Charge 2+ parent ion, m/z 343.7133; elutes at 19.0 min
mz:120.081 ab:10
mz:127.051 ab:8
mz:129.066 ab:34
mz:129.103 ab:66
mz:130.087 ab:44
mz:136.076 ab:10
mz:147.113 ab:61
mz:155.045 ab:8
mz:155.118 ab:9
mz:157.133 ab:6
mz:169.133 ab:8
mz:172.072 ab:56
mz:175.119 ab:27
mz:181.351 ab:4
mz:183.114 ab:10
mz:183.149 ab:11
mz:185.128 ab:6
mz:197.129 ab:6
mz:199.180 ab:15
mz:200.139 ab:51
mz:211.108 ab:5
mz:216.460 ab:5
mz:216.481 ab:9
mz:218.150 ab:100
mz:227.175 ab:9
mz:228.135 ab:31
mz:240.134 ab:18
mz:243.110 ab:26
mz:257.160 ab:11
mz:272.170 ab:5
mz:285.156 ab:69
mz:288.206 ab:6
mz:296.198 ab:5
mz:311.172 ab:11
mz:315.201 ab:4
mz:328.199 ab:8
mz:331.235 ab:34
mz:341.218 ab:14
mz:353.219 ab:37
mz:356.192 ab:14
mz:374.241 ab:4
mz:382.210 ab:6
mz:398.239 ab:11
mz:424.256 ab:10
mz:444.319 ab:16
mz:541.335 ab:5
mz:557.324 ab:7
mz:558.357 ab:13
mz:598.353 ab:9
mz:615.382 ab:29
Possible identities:
  AGNLIAK	99%
Formula: C30H55N9O9
Explained intensity: 62%
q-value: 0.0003
Fragment matches:
* 129.07 = b2
* 129.10 = y1-H2O
* 130.09 = y1-NH3
* 147.11 = y1
* 200.14 = y2-H2O
* 218.15 = y2
* 243.11 = b3
* 285.16 = int. GNL
* 328.20 = a4
* 331.24 = y3
* 341.22 = int. NLI
* 356.19 = b4
* 398.24 = int. GNLI
* 444.32 = y4
* 541.34 = y5-NH3
* 558.36 = y5
* 598.35 = y6-NH3
* 615.38 = y6

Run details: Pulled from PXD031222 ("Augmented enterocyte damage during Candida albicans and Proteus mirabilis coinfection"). The study covers Candida albicans and Proteus mirabilis HI4320. Conditions of this sample: strain: HI4320; medium: KBM cell culture medium; treatment: none (unconditioned medium); time: 5 h. Cleavage enzyme: trypsin. Instrument of acquisition: Q Exactive HF.